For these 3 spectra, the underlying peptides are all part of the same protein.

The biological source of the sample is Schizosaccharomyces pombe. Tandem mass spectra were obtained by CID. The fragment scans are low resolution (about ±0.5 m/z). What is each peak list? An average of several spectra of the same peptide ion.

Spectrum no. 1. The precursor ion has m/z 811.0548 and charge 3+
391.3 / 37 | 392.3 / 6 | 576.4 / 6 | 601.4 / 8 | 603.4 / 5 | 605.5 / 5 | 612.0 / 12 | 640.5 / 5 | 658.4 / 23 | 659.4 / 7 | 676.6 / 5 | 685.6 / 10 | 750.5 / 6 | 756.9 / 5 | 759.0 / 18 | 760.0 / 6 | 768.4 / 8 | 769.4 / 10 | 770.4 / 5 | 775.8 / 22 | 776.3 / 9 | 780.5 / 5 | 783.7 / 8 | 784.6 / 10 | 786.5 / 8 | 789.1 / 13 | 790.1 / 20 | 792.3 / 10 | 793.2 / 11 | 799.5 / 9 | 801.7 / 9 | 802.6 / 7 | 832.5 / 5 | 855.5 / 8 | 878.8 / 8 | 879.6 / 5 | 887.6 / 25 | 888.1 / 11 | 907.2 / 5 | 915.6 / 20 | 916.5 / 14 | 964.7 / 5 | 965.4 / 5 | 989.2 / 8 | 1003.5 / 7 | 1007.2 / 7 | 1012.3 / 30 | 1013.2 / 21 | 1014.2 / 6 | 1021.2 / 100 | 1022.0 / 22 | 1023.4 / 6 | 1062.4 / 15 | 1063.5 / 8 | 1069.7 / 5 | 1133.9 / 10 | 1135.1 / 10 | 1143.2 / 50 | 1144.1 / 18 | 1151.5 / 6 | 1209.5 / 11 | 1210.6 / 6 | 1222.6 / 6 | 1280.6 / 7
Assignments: 391.3 (y3), 392.3 (y3 13C), 576.4 (b11²⁺), 601.4 (y5), 605.5 (y10²⁺), 612.0 (b12²⁺), 658.4 (y6), 659.4 (y6 13C), 685.6 (b13²⁺), 759.0 (b14²⁺), 769.4 (y7-NH3), 770.4 (y7-NH3 13C), 786.5 (y7), 789.1 (y14²⁺), 832.5 (y15²⁺), 855.5 (b8), 887.6 (b16²⁺ or y16-H2O²⁺), 915.6 (y8), 916.5 (y8 13C), 1012.3 (b19-H2O²⁺), 1021.2 (b19²⁺), 1023.4 (b10), 1062.4 (y9), 1063.5 (y9 13C), 1069.7 (b20²⁺), 1143.2 (b21²⁺), 1151.5 (b11), 1209.5 (y10), 1210.6 (y10 13C), 1222.6 (b12), 1280.6 (y11)
Peptide: YGANPHQSPAQAFM(+15.99)EQGPLPFK - high, 99%

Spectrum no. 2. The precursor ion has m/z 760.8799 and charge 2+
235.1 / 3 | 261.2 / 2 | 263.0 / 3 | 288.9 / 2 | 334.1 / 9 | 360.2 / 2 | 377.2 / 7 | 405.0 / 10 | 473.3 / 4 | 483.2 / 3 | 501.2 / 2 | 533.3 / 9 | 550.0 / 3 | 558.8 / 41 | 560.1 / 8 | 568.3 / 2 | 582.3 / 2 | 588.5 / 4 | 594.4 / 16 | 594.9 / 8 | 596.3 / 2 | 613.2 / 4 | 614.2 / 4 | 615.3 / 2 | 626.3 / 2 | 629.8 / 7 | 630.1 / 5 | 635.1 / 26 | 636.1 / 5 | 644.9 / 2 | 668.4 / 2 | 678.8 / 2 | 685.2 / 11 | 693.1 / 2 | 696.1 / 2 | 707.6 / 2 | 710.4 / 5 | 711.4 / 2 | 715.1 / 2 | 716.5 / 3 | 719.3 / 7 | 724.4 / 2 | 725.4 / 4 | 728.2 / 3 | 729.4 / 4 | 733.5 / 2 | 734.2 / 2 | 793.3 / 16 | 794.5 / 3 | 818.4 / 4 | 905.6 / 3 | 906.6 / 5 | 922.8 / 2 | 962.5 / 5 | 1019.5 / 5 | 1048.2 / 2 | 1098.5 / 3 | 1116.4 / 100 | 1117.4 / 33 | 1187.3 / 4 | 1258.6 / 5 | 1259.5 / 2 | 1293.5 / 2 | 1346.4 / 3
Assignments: 235.1 (a2), 263.0 (b2), 334.1 (b3), 377.2 (a4), 405.0 (b4), 473.3 (y4), 558.8 (y11²⁺), 594.4 (y12²⁺), 629.8 (y13²⁺), 685.2 (b8-H2O), 719.3 (y6), 818.4 (y7), 962.5 (y9), 1019.5 (y10), 1098.5 (y11-H2O), 1116.4 (y11), 1117.4 (y11 13C), 1258.6 (y13), 1259.5 (y13 13C), 1346.4 (b14)
Peptide: YVAAPGGSVMDQAVR - high, 99%

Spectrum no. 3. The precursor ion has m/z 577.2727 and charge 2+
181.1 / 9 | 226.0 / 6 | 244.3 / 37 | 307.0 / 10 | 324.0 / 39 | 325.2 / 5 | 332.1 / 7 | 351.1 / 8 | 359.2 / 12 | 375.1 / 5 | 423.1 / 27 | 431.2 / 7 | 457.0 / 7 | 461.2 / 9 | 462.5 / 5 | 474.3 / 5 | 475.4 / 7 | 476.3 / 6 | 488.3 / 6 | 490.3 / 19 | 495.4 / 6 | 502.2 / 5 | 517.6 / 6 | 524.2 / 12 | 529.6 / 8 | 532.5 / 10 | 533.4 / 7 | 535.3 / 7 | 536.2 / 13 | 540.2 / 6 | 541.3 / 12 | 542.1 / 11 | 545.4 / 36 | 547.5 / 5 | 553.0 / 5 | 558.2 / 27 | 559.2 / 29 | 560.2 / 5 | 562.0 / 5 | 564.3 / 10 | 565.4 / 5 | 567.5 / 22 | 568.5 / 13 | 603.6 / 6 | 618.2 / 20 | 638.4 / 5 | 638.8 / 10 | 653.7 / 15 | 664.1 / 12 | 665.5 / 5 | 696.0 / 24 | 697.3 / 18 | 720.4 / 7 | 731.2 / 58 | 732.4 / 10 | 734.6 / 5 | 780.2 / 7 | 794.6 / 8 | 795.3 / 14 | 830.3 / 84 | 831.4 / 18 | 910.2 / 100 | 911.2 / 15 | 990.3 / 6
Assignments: 226.0 (y2-H2O), 244.3 (y2), 324.0 (b2), 359.2 (y3), 423.1 (b3), 490.3 (y4), 536.2 (b4), 618.2 (y5), 664.1 (b5), 731.2 (y6), 795.3 (b6), 830.3 (y7), 831.4 (y7 13C), 910.2 (b7), 911.2 (b7 13C)
Peptide: YC(+57.02)VLQMDPK - high, 99%

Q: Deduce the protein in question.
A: Bifunctional purine biosynthesis protein ade10 (ade10, O74928).

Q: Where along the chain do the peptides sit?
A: YGANPHQSPAQAFMEQGPLPFK (201-222), YCVLQMDPK (354-362), YVAAPGGSVMDQAVR (551-565).

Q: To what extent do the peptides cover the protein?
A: Covered: 46 of 585 residues = 8%.